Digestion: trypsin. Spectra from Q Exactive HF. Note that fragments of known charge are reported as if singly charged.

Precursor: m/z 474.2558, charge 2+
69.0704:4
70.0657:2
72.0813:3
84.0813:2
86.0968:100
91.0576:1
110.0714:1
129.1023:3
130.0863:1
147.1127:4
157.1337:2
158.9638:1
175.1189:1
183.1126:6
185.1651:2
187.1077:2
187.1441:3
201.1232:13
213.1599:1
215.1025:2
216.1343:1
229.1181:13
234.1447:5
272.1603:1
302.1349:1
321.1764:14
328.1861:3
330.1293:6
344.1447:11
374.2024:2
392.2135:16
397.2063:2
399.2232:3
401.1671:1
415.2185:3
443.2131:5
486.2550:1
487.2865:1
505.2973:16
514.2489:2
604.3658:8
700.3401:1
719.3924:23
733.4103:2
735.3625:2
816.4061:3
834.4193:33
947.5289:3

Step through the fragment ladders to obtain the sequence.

Precursor m/z 474.2558 at 2+ works out to 946.497 Da neutral mass.

Here is the y series, read from the C-terminus and starting from water plus a proton (19.018):
y1 147.1127: +128.0949 = K
y2 234.1447: +87.0320 = S
y3 321.1764: +87.0317 = S
y4 392.2135: +71.0371 = A
y5 505.2973: +113.0838 = L/I
y6 604.3658: +99.0685 = V
y7 719.3924: +115.0266 = D
y8 834.4193: +115.0269 = D
Remaining mass between the last y ion and MH+: 113.09 = L/I

The b series is read from the N-terminus and starts from a proton (1.007):
b2 229.1181: +228.1108 = possibly D + L/I, or E + V, or M + P
b3 344.1447: +115.0266 = D
b4 443.2131: +99.0684 = V

The spectrum matches IDDVIASSK, whose calculated mass is 946.497 Da. The steps do not tell L from I, so the letters chosen there are not shown by the ladders.

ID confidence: confident, 99%
Peak labels: [(72.0813, "Imm-V"), (84.0813, "Imm-K-NH3"), (86.0968, "Imm-L/I"), (129.1023, "y1-H2O"), (130.0863, "y1-NH3"), (147.1127, "y1"), (185.1651, "internal-VI-CO"), (187.1077, "internal-DV-CO"), (201.1232, "a2"), (213.1599, "internal-VI"), (215.1025, "internal-DV"), (216.1343, "y2-H2O"), (229.1181, "b2"), (234.1447, "y2"), (272.1603, "internal-IAS"), (321.1764, "y3"), (328.1861, "internal-DVI"), (330.1293, "internal-DDV"), (344.1447, "b3"), (374.2024, "y4-H2O"), (392.2135, "y4"), (399.2232, "internal-DVIA"), (415.2185, "a4"), (443.2131, "b4"), (487.2865, "y5-H2O"), (505.2973, "y5"), (604.3658, "y6"), (719.3924, "y7"), (816.4061, "y8-H2O"), (834.4193, "y8")]